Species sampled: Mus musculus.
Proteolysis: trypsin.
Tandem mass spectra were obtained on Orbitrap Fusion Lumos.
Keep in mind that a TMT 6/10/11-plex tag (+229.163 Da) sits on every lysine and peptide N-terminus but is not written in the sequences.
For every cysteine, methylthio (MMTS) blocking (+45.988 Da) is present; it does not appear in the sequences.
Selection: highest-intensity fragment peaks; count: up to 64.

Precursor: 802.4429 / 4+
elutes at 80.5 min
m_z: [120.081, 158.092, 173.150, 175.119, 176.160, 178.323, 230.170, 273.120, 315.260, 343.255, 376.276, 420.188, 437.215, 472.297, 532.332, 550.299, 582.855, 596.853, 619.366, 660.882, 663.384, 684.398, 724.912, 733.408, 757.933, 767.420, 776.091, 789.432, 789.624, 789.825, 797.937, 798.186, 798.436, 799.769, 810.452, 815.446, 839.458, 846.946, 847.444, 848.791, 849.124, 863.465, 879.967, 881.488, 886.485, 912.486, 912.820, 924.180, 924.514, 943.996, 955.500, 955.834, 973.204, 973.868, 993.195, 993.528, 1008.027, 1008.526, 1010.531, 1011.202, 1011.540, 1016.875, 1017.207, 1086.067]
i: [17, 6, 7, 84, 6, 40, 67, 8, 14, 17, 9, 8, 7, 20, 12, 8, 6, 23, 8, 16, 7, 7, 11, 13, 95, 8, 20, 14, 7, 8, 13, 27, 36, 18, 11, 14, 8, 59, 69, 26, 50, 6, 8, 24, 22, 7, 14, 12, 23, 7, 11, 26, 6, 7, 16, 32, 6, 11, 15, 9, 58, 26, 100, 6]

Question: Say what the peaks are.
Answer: 175.119 -> y1 +R; 437.215 -> y3 +FD; 550.299 -> y4 +L; 663.384 -> y5 +L; 810.452 -> y6 +F; 881.488 -> y7 +A; 1010.531 -> y8 +E; 684.398 -> y9(2+) +K; 757.933 -> y10(2+) +F; 815.446 -> y11(2+) +D; 879.967 -> y12(2+) +E; 943.996 -> y13(2+) +Q; 1008.027 -> y14(2+) +Q; 863.465 -> y17(3+) +SKE; 912.486 -> y18(3+) +F; 955.500 -> y19(3+) +E; 343.255 -> b1 +I; 472.297 -> b2 +E; 619.366 -> b3 +F; 532.332 -> b5(2+) +SK; 596.853 -> b6(2+) +E; 660.882 -> b7(2+) +Q; 724.912 -> b8(2+) +Q; 789.432 -> b9(2+) +E; 846.946 -> b10(2+) +D; 776.091 -> b13(3+) +FKE; 799.769 -> b14(3+) +A; 848.791 -> b15(3+) +F; 886.485 -> b16(3+) +L; 924.180 -> b17(3+) +L; 973.204 -> b18(3+) +F; 1011.540 -> b19(3+) +D; 158.092 -> y1-NH3; 273.120 -> y2-NH3; 420.188 -> y3-NH3; 315.260 -> a1; 797.937 -> prec-H2O(4+); 798.186 -> prec-NH3(4+); 120.081 -> immonium F; 230.170 -> whole tag; 798.436 -> prec-NH3(4+)+i; 847.444 -> b10(2+)+i; 849.124 -> b15(3+)+i; 912.820 -> y18(3+)+i; 924.514 -> b17(3+)+i; 955.834 -> y19(3+)+i; 1008.526 -> y14(2+)+i

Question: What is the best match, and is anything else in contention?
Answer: {"IEFSKEQQEDFKEAFLLFDR": "99%"}

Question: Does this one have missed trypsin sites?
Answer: 2 skipped, after K5 and K12.

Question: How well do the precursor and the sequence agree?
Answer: Error in ppm: +4.9 (calculated m/z 802.4390).

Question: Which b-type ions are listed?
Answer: b1, b2, b3, b5, b6, b7, b8, b9, b10, b13, b14, b15, b16, b17, b18 and b19.